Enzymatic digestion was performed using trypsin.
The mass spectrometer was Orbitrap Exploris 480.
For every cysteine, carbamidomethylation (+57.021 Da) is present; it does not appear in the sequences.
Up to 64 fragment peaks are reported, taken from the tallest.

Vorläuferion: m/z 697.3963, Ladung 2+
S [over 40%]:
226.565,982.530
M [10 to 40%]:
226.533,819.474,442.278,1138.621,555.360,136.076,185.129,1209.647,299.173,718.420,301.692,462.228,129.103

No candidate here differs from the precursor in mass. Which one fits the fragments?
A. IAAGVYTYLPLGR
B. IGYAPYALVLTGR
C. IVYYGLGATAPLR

IAAGVYTYLPLGR, candidate A. The number of matched b and y ions is 8 for A, 0 for B and 0 for C.

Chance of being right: 99%
Annotated peaks: 136.076 [imm(Y)], 185.129 [b2], 299.173 [int(AAGV)], 442.278 [y4], 555.360 [y5], 718.420 [y6], 819.474 [y7], 982.530 [y8], 1138.621 [y10], 1209.647 [y11]